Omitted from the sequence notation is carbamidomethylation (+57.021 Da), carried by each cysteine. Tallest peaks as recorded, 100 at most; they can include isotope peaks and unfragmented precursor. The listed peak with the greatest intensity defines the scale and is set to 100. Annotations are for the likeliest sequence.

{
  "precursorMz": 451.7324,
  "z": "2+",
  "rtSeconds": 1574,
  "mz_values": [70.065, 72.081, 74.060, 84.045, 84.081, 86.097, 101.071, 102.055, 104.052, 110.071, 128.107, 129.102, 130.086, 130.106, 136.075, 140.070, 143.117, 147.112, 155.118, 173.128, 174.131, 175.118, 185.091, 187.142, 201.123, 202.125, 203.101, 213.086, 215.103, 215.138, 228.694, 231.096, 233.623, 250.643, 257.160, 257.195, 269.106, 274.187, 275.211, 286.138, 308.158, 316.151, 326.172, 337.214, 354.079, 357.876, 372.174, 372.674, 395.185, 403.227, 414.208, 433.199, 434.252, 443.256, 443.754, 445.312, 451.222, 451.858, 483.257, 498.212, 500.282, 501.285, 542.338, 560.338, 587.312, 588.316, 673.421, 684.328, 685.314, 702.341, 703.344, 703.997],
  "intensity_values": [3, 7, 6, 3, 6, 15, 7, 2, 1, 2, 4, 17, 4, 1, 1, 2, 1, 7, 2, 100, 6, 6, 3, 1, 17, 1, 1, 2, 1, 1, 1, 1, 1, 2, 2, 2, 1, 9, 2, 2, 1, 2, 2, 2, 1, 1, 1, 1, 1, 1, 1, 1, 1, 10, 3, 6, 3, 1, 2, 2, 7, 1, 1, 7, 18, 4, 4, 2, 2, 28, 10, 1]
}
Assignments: imm P at 70.065, imm V at 72.081, a1 at 74.060, imm E-H2O at 84.045, imm E at 102.055, a2 at 173.128, a2 isotope at 174.131, y1 at 175.118, int(SP) at 185.091, b2 at 201.123, b2 isotope at 202.125, int(VD) at 215.103, y4++ at 250.643, y2-NH3 at 257.160, y2 at 274.187, int(PEV-H2O) at 308.158, b3 at 316.151, int(PEV) at 326.172, y3 at 403.227, y4-NH3 at 483.257, y4 at 500.282, y4 isotope at 501.285, y5 at 587.312, y5 isotope at 588.316, y6-H2O at 684.328, y6-NH3 at 685.314, y6 at 702.341, y6 isotope at 703.344
Likeliest peptide: TVDSPEVR [firm, 99%]
Mods: none
Calculated monoisotopic mass: 901.4505 Da
Error: -0.3 ppm
Intensity explained: 64%
Bonds covered: 6 of 7
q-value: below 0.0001
Protein match: Enoyl-CoA hydratase/3-hydroxyacyl-CoA dehydrogenase (BATR1942_14340, A0ABM5M0Z0)
Taxon: Bacillus atrophaeus

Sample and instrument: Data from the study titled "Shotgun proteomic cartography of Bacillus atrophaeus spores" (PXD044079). Source organism: Bacillus atrophaeus ATCC 9372. Sample conditions: strain: ATCC 9372; material: spores; extract: SDS-PAGE single band, trypsin digest. Cleaved with trypsin. The measurements were made on Q Exactive HF.